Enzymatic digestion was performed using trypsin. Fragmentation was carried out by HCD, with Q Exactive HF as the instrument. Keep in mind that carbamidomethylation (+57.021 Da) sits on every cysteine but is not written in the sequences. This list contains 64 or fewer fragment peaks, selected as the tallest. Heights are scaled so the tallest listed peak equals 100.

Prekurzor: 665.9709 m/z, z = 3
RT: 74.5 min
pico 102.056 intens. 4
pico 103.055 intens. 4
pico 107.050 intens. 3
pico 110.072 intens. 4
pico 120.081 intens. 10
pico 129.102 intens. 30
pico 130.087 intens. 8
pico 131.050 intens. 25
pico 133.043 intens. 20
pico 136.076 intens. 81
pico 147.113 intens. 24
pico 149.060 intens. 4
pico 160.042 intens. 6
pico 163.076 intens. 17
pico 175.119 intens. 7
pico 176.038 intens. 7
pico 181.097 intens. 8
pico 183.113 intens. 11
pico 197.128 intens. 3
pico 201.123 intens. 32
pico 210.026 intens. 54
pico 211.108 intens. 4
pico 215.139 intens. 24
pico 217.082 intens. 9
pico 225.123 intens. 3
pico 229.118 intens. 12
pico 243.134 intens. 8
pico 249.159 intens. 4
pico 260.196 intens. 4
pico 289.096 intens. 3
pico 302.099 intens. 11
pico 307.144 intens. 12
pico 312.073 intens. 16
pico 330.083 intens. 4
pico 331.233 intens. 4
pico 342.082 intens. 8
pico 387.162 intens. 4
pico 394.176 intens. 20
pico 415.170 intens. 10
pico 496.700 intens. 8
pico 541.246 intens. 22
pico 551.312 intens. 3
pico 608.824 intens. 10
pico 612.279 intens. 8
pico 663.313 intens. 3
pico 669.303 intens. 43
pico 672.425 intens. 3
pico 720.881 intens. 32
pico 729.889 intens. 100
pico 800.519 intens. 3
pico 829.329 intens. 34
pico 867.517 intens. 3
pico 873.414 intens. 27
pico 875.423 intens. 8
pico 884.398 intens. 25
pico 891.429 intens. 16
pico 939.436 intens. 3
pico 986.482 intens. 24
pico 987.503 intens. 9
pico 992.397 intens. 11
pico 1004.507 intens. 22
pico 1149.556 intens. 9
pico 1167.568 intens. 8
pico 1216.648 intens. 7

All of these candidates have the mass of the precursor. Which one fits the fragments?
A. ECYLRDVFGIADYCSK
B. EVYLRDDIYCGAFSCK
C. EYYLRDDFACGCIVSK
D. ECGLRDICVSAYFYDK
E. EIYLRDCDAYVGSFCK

Choice B, EVYLRDDIYCGAFSCK.

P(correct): 99%
Matched peaks:
102.056 → a1
120.081 → immonium F
129.102 → y1-H2O
130.087 → y1-NH3
133.043 → immonium C(cam)
136.076 → immonium Y
147.113 → y1
201.123 → a2
211.108 → b2-H2O
229.118 → b2
289.096 → int(CGA)
307.144 → y2
387.162 → int(RDD)
394.176 → y3
415.170 → y7++
496.700 → y8++
541.246 → y4
612.279 → y5
669.303 → y6
829.329 → y7
873.414 → b7-H2O
884.398 → y14++
891.429 → b7
992.397 → y8
1004.507 → b8
1149.556 → b9-H2O
1167.568 → b9